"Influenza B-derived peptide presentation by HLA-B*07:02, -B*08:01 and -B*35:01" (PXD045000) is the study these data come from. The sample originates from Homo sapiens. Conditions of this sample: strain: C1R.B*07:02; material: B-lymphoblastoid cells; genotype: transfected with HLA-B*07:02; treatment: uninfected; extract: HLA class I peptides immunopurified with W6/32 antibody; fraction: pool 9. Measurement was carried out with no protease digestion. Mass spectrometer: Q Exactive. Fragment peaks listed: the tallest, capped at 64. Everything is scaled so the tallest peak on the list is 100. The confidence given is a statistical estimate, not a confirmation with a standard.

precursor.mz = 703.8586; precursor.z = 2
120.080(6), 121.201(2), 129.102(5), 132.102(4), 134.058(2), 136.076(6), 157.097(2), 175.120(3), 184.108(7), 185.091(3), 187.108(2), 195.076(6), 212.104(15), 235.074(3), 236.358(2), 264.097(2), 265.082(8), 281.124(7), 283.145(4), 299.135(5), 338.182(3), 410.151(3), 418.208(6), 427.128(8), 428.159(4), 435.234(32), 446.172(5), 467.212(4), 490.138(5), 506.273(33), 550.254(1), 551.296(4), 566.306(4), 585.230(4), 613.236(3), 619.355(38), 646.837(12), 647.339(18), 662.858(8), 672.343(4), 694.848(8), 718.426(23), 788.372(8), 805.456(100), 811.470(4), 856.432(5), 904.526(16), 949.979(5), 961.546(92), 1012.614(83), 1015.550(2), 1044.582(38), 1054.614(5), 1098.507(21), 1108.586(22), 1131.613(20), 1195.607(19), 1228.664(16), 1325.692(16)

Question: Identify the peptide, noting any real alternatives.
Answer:
1. NPSM[+15.9949]GVSVLAPYR (almost certain, 99%)

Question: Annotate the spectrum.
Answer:
175.120	y1 +R
338.182	y2 +Y
435.234	y3 +P
506.273	y4 +A
619.355	y5 +L
718.426	y6 +V
805.456	y7 +S
904.526	y8 +V
961.546	y9 +G
1108.586	y10 +M[+15.9949]
1195.607	y11 +S
646.837	y12 2+ +P
212.104	b2 +NP
299.135	b3 +S
446.172	b4 +M[+15.9949]
788.372	b8
418.208	y3-NH3
1044.582	y10-CH4SO
1131.613	y11-CH4SO
1228.664	y12-CH4SO
195.076	b2-NH3
281.124	b3-H2O
428.159	b4-H2O
585.230	b6-NH3
184.108	a2
694.848	prec-H2O 2+
129.102	GV-CO internal
157.097	GV internal
185.091	PS internal
187.108	VS internal
235.074	SM[+15.9949] internal
136.076	imm Y
647.339	y12 2+ isotope

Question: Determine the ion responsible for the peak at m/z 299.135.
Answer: Ion: b3. m/z: 299.135. Corresponds to the first 3 residues (NPS), charge 1+.